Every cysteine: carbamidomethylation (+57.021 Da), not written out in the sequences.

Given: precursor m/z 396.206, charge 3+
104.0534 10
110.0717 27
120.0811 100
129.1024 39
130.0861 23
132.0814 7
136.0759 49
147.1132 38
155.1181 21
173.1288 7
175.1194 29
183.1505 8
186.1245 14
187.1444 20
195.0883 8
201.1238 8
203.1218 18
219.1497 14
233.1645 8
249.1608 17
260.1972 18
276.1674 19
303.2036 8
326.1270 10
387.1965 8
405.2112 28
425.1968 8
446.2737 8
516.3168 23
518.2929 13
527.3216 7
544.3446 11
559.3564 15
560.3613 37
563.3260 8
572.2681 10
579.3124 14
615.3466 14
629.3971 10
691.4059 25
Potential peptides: {"MGHVFPLETR": "99%"}
Modified residues: none
Molecular formula: C53H83N15O14S
Calculated mass: 1185.5965 Da
Intensity explained: 36%
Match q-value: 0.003
Neutral mass: 1185.596 Da
What each peak is:
120.0811: imm(F)
175.1194: y1
405.2112: y3
110.0717: imm(H)
276.1674: y2
615.3466: y5
518.2929: y4
326.1270: b3
572.2681: b5
104.0534: imm(M)
425.1968: b4
387.1965: y3-H2O

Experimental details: The enzyme used for digestion was trypsin. Note that fragmentation was by HCD.